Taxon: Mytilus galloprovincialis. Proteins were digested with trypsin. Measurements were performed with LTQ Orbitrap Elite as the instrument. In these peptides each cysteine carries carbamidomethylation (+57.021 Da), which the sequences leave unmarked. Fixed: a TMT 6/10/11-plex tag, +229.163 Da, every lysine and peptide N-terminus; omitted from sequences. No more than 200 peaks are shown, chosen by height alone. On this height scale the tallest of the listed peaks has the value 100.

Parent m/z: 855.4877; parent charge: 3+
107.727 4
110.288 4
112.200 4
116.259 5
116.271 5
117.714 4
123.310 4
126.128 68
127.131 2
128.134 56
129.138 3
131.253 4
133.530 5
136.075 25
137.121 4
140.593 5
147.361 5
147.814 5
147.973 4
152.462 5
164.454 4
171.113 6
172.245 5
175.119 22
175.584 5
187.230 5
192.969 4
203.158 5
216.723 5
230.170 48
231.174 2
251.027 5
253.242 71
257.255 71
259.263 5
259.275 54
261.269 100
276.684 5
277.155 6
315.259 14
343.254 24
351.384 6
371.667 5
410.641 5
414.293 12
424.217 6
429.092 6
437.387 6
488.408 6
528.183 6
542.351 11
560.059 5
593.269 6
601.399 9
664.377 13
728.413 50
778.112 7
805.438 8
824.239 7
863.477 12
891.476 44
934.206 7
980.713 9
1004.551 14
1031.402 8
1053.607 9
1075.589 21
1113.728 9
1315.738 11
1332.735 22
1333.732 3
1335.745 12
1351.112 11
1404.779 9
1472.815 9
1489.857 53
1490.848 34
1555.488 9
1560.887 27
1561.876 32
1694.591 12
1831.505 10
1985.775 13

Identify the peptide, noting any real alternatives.
LAQGEYIAPEKIENIYVR - near certain, 99%

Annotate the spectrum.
{"126.128": "reporter", "127.131": "reporter", "128.134": "reporter", "129.138": "reporter", "136.075": "imm Y", "175.119": "y1", "230.170": "tag ion", "231.174": "tag ion iso1", "315.259": "a1", "343.254": "b1", "414.293": "b2", "542.351": "b3", "664.377": "y5", "728.413": "b5", "863.477": "a6", "891.476": "b6", "1004.551": "b7", "1075.589": "b8", "1489.857": "y10", "1490.848": "y10 iso1", "1560.887": "y11"}